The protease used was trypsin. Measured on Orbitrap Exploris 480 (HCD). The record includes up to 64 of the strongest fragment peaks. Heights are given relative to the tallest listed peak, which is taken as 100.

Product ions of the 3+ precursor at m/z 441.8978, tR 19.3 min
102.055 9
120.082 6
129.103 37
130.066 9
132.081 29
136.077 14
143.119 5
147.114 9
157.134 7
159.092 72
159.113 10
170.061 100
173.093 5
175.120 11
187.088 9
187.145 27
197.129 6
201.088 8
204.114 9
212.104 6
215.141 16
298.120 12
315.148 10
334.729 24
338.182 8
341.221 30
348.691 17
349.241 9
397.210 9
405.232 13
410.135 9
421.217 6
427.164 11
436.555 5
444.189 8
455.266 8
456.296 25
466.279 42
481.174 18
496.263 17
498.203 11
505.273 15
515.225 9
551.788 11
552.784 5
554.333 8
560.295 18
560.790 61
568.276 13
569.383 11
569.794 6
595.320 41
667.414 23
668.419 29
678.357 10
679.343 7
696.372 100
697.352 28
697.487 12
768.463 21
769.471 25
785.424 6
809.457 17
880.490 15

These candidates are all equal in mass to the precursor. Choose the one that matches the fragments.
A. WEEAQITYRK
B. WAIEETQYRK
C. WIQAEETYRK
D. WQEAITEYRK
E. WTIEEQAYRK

Final answer: D, WQEAITEYRK.

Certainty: 99%
Interpreted peaks: 102.055 Imm-E, 129.103 y1-H2O, 136.077 Imm-Y, 147.114 y1, 159.092 Imm-W, 173.093 int EA-CO, 201.088 int EA, 298.120 b2-NH3, 315.148 b2, 348.691 y5^2, 405.232 y6^2, 427.164 b3-NH3, 444.189 b3, 466.279 y3, 496.263 y8-H2O^2, 498.203 b4-NH3, 505.273 y8^2, 515.225 b4, 560.295 y9-H2O^2, 560.790 y9-NH3^2, 595.320 y4, 678.357 y5-H2O, 679.343 y5-NH3, 696.372 y5, 809.457 y6, 880.490 y7
Looks chimeric with: ITLVNPPK, 2+, precursor 441.28. Ions: 215.141 b2, 341.221 y3, 455.266 y4, 554.333 y5, 667.414 y6, 768.463 y7